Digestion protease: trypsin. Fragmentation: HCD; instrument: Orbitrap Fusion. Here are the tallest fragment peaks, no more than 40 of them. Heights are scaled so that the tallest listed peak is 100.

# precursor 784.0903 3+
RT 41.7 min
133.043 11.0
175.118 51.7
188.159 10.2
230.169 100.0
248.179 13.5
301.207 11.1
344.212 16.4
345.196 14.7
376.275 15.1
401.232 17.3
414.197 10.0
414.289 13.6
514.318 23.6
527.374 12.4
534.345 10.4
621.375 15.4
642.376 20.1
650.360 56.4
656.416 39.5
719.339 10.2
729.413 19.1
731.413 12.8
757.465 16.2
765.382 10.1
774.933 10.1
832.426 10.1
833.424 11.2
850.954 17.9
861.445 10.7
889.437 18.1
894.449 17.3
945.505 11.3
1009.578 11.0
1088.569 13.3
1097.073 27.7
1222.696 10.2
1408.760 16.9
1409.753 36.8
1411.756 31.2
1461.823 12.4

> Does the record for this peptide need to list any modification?
Yes; a TMT 6/10/11-plex tag on the N-terminus, carbamidomethylation on C6 and a TMT 6/10/11-plex tag on K9.

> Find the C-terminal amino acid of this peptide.
Arginine, symbol R.

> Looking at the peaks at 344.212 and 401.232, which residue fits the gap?
Spacing 57.020 -> glycine (G), residue mass 57.021.

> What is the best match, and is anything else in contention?
[TMT6plex]-NGLQSC[Carbamidomethyl]PIK[TMT6plex]EDSFLQR (very strong, 99%)

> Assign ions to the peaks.
175.118,y1+
650.360,y5+
765.382,y6+
1461.823,y10+
731.413,y10++
344.212,b1+
401.232,b2+
514.318,b3+
642.376,b4+
729.413,b5+
889.437,b6+
850.954,b11++
1088.569,b15++
861.445,a6+
133.043,immonium C(cam)
230.169,tag ion